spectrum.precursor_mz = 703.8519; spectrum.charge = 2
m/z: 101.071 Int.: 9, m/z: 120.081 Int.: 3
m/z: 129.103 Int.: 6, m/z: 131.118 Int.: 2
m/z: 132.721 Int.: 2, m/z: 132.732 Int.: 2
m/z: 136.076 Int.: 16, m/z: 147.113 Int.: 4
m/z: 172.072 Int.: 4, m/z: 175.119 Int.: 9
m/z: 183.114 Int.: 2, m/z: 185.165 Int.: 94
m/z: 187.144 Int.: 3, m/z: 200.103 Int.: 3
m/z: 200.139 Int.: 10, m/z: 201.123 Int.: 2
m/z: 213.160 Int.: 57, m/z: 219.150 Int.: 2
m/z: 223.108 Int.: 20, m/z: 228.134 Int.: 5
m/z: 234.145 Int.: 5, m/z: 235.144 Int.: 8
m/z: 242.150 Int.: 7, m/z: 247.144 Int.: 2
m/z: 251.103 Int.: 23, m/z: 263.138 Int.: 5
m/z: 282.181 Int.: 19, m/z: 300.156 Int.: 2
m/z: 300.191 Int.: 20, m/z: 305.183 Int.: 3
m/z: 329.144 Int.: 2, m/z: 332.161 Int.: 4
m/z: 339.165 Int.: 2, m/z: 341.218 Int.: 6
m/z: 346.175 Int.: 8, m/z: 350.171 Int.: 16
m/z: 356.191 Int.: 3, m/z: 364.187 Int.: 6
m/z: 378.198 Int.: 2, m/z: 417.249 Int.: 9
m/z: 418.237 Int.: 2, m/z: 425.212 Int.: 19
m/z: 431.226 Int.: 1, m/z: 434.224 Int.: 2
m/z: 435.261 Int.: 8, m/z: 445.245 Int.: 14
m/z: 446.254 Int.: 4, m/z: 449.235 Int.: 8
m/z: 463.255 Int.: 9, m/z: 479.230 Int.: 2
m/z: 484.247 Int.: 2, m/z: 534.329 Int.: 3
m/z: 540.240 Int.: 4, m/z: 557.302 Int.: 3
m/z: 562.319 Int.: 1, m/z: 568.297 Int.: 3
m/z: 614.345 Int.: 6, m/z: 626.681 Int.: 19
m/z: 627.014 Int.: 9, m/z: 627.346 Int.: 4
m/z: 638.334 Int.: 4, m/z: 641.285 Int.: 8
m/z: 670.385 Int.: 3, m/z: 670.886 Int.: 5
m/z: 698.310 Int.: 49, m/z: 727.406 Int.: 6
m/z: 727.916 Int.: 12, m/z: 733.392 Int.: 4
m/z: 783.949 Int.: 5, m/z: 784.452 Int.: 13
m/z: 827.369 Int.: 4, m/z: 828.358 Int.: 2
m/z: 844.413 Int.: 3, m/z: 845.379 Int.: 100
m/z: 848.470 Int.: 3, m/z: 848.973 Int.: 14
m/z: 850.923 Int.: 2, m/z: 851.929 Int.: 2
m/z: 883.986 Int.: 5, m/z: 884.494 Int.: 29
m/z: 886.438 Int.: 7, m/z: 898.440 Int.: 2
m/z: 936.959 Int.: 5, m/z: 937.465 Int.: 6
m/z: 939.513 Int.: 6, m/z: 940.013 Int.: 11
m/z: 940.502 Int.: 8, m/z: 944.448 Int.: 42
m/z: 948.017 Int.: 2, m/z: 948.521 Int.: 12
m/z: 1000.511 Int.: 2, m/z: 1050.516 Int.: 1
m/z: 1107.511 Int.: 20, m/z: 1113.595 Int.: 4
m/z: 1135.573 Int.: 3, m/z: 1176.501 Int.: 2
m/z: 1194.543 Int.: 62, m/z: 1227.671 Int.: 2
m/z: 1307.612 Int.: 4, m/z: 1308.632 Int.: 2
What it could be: {"VLSYVFGTDSYR": "secure, 99%"}
PTMs: none
Chemical formula: C65H95N15O20
Monoisotopic mass: 1405.6878 Da
Precursor error: +1.0 ppm
Cleavages seen: 9 of 11
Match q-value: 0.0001
Source protein: Vitellogenin (PSYICH_LOCUS4159, A0A9P0GA57)
Protein positions: 1455-1466
Species: Psylliodes chrysocephalus
Measured neutral mass: 1405.689 Da
Interpreted peaks:
- imm. F, 120.081
- imm. Y, 136.076
- y1, 175.119
- internal LS-H2O, 183.114
- a2, 185.165
- internal LS, 201.123
- b2, 213.160
- internal VF-CO, 219.150
- internal SY-CO, 223.108
- internal YV-CO, 235.144
- internal VF, 247.144
- internal SY, 251.103
- internal YV, 263.138
- b3-H2O, 282.181
- b3, 300.191
- internal SYV-H2O, 332.161
- internal LSY-H2O, 346.175
- internal SYV, 350.171
- internal LSY, 364.187
- y3, 425.212
- a4, 435.261
- b4-H2O, 445.245
- b4, 463.255
- a5, 534.329
- y4, 540.240
- b5, 562.319
- y5, 641.285
- y6, 698.310
- y7-H2O, 827.369
- y7-NH3, 828.358
- y7, 845.379
- y8, 944.448
- y9, 1107.511
- y10, 1194.543

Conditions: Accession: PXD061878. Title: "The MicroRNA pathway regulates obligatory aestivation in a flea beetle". Sample from Psylliodes chrysocephalus. Sample conditions: material: whole body, adult females (pool of 4). Digestion protease: trypsin. These are HCD spectra acquired on Q Exactive.